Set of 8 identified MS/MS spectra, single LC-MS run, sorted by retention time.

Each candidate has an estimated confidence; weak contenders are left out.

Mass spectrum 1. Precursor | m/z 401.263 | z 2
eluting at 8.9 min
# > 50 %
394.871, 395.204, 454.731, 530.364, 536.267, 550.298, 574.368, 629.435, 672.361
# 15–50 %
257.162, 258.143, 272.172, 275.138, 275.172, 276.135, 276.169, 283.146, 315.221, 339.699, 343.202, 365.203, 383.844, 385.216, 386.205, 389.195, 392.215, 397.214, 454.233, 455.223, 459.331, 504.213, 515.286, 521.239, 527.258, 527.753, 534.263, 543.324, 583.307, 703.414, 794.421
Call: ATVAALKK
Match confidence: 90%
Stretches of unproven order: A1-T2, A5-K8
Explained peaks: 315.22 y6²⁺, 343.20 b4, 459.33 y4, 530.36 y5, 629.44 y6

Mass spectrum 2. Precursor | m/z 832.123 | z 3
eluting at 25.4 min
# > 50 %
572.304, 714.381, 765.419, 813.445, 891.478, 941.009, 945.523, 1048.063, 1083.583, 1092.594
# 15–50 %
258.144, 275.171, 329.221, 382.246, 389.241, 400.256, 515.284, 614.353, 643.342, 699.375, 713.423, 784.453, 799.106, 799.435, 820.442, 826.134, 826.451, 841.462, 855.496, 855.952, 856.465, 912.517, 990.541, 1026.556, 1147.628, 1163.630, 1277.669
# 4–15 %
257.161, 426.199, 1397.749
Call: VTKADVVAALEGGEKNVVAAPAEQK
Match confidence: 99%
Stretches of unproven order: L10-E11, G12-K15, P21-E23, Q24-K25
Explained peaks: 257.16 y2-H2O, 258.14 b5²⁺, 275.17 y2, 329.22 b3, 382.25 b4-H2O, 400.26 b4, 426.20 int(PAEQ), 515.28 b5, 572.30 y5, 614.35 b6, 643.34 y6, 699.38 y14²⁺, 713.42 b7, 714.38 y7, 765.42 y23³⁺, 784.45 b8, 799.11 y24³⁺, 799.44 y24³⁺ iso1, 813.45 y8, 820.44 y16²⁺, 826.13 prec-H2O³⁺, 826.45 prec-NH3³⁺, 841.46 b17²⁺, 855.50 b9, 855.95 y17²⁺, 891.48 y18²⁺, 912.52 y9, 941.01 y19²⁺, 990.54 y20²⁺, 1026.56 y10, 1048.06 y21²⁺, 1083.58 y22²⁺, 1147.63 y23²⁺, 1397.75 y14

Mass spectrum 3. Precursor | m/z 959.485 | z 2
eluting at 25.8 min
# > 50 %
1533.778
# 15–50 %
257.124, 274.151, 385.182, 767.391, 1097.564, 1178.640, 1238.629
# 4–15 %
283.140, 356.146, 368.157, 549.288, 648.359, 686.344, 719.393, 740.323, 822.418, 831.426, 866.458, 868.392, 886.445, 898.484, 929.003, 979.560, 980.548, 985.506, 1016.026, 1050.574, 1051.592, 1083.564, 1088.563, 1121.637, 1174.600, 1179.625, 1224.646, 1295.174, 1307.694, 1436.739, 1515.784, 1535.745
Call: GAQQPEEGAALFAVTTAEK
Match confidence: 99%
Stretches of unproven order: G1-Q3, T15-K19
Explained peaks: 257.12 b3, 356.15 int(PEE), 368.16 b4-NH3, 385.18 b4, 549.29 y5, 648.36 y6, 719.39 y7, 740.32 b7, 767.39 y15²⁺, 822.42 y16-H2O²⁺, 831.43 y16²⁺, 866.46 y8, 868.39 b9, 886.45 y17-H2O²⁺, 979.56 y9, 1050.57 y10, 1121.64 y11, 1178.64 y12, 1307.69 y13, 1436.74 y14, 1515.78 y15-H2O, 1533.78 y15

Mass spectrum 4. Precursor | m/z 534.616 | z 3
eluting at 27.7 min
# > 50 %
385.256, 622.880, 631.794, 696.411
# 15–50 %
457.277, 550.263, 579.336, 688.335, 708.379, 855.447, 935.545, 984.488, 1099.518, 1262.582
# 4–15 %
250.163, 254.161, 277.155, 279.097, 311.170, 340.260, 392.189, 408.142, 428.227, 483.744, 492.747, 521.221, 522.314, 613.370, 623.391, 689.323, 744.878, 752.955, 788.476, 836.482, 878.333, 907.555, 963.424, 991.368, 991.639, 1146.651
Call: ILLYDEFEGHPLR
Match confidence: 99%
Stretches of unproven order: P11-R13
Explained peaks: 277.16 int(LY), 279.10 int(YD), 340.26 b3, 385.26 y3, 408.14 int(YDE), 428.23 y7²⁺, 483.74 y8-H2O²⁺, 492.75 y8²⁺, 521.22 int(LYDE), 522.31 y4, 550.26 y9²⁺, 579.34 y5, 631.79 y10²⁺, 688.34 y11²⁺, 708.38 y6, 744.88 y12²⁺, 855.45 y7, 984.49 y8, 1099.52 y9, 1262.58 y10

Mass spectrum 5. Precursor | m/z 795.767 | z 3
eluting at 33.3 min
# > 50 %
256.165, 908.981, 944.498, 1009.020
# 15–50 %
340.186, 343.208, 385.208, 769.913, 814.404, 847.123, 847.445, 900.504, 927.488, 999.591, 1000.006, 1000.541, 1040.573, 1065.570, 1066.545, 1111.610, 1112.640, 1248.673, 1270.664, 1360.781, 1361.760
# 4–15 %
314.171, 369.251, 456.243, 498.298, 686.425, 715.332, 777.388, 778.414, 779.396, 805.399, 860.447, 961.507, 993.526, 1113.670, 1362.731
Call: AAILEAPTAADIHALIVQEDARP
Match confidence: 99%
Stretches of unproven order: A1-I3, T8-D11, Q18-D20, A21-P23
Explained peaks: 256.17 b3, 314.17 int(LEA), 343.21 y3, 369.25 b4, 498.30 b5, 715.33 y6, 814.40 y7, 860.45 y16²⁺, 908.98 y17²⁺, 927.49 y8, 944.50 y18²⁺, 1000.01 y19-H2O²⁺, 1009.02 y19²⁺, 1040.57 y9, 1065.57 y20²⁺, 1111.61 y10, 1248.67 y11, 1361.76 y12

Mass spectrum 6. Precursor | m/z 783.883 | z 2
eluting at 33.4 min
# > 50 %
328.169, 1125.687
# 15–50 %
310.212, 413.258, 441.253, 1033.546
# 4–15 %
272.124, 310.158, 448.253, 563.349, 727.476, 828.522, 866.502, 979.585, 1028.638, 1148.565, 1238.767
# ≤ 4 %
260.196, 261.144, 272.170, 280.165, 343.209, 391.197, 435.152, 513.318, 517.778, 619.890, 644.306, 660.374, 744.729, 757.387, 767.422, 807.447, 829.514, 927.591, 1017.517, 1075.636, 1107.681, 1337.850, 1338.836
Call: VDGFDPEFFGIAPR
Match confidence: 90%
Stretches of unproven order: V1-G3, P6-E7, G10-I11, P13-R14
Explained peaks: 272.12 b3, 272.17 y2, 343.21 y3, 513.32 y5, 660.37 y6, 807.45 y7, 1033.55 y9, 1148.57 y10
Likely co-fragmented peptide: MPVIPTVTPTGLVLK, 2+, precursor 783.47. Ions: 260.20 y2, 328.17 b3, 441.25 b4, 1028.64 y10, 1125.69 y11, 1238.77 y12

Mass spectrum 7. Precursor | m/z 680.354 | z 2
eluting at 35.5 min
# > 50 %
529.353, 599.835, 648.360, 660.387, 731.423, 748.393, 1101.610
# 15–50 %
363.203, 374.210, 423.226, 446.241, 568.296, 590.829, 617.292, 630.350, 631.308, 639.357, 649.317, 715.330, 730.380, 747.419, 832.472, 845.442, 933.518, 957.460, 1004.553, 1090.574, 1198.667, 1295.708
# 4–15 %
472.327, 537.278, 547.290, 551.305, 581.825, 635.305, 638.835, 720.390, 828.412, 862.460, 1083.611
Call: EM(ox)IPEVLEVVSV
Match confidence: 90%
Stretches of unproven order: E1-M2, I3-V6, V9-V12
Explained peaks: 423.23 b4-CH4SO, 648.36 prec-CH4SO²⁺, 715.33 b6, 828.41 b7, 957.46 b8, 1083.61 y10

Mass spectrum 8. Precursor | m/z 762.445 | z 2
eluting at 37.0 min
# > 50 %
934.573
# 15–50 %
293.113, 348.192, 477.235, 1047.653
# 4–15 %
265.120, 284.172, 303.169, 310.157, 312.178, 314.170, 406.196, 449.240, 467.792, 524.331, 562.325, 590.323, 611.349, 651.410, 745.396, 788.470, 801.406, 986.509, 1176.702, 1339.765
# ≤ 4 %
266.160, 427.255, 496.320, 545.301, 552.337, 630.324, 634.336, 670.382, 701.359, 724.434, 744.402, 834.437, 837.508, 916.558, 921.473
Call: ALYELPLLDLVHK
Match confidence: 99%
Stretches of unproven order: A1-L2, L10-V11, H12-K13
Explained peaks: 265.12 int(YE-CO), 266.16 y2-H2O, 284.17 y2, 293.11 int(YE), 348.19 b3, 406.20 int(LYE), 449.24 a4, 467.79 y8²⁺, 477.24 b4, 496.32 y4, 524.33 y9²⁺, 552.34 int(PLLDL), 562.33 a5, 590.32 b5, 611.35 y5, 651.41 int(PLLDLV), 670.38 y11²⁺, 724.43 y6, 837.51 y7, 916.56 y8-H2O, 934.57 y8, 1047.65 y9, 1176.70 y10, 1339.77 y11

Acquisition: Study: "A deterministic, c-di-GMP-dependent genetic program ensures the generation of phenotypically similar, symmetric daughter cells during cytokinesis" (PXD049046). The sample originates from Myxococcus xanthus. The study asks how the diguanylate cyclase DmxA is recruited to the cell division site in Myxococcus xanthus and how its cytokinesis-timed c-di-GMP burst yields phenotypically similar daughter cells. Proximity labelling with miniTurbo-tagged baits (DmxA, FtsK) versus an sfGFP-miniTurbo control was used in cephalexin-treated cells to find divisome partners. Sample conditions: material: cells; treatment: biotin 100 µM and cephalexin 35 µg/ml; time: 4 h; medium: 1% CTT liquid medium; extract: streptavidin enrichment of biotinylated proteins, on-bead tryptic digest. Enzyme: trypsin. Tandem mass spectra were obtained on Orbitrap Exploris 480 by means of HCD fragmentation.